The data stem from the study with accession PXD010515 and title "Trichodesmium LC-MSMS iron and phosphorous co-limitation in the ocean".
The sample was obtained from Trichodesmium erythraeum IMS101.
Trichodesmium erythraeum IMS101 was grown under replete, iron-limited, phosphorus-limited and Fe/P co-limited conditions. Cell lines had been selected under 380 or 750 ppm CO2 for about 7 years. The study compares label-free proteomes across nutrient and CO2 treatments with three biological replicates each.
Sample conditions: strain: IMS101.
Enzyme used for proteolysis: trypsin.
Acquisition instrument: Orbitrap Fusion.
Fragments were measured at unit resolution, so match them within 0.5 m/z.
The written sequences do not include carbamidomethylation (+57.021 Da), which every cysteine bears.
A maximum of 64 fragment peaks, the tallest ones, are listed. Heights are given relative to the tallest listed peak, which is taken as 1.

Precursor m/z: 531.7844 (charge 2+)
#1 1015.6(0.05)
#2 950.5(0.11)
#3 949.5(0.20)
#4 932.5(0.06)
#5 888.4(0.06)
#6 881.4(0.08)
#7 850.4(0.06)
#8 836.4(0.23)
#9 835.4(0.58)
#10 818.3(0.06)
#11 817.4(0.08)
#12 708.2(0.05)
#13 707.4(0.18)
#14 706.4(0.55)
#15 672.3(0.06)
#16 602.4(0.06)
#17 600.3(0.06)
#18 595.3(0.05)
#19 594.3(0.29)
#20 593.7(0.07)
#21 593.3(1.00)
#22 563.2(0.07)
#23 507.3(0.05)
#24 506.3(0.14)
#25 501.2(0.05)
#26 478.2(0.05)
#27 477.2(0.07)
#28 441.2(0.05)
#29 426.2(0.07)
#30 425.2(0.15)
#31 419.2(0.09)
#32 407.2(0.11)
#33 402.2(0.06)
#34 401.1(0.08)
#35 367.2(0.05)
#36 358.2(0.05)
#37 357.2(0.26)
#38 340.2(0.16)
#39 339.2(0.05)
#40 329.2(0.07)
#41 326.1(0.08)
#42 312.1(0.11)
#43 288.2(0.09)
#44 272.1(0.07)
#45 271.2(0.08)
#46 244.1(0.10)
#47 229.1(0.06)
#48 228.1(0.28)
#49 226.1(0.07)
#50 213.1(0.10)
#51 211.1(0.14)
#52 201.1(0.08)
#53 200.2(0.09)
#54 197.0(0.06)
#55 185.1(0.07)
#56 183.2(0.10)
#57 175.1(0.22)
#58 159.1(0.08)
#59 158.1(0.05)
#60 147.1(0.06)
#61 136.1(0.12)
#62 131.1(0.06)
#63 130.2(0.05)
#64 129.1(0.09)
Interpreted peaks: y1 +R 175.1 | y2 +I 288.2 | y3 +M 419.2 | y4 +S 506.3 | y5 +S 593.3 | y6 +I 706.4 | y7 +E 835.4 | y8 +N 949.5 | b2 +LN 228.1 | b3 +E 357.2 | b8 888.4 | y1-NH3 158.1 | y2-NH3 271.2 | y3-H2O 401.1 | y7-H2O 817.4 | y8-NH3 932.5 | b2-NH3 211.1 | b3-H2O 339.2 | b3-NH3 340.2 | a2 200.2 | a3 329.2 | b3 M+1 358.2 | y4 M+1 507.3 | y6 M+1 707.4 | y7 M+1 836.4 | y8 M+1 950.5
Peptide call: LNEISSMIR
Confidence in the match: 99%
Close rivals: none
Modified residues: none; Elemental formula: C44H79N13O15S; Precursor error: +0.3 ppm; Protein: Methyl-accepting chemotaxis sensory transducer with GAF sensor (Tery_0715, Q118C6); Protein positions: 623-631; Species: Trichodesmium erythraeum; Observed mass: 1061.554 Da; Order not fixed by the main ion series: none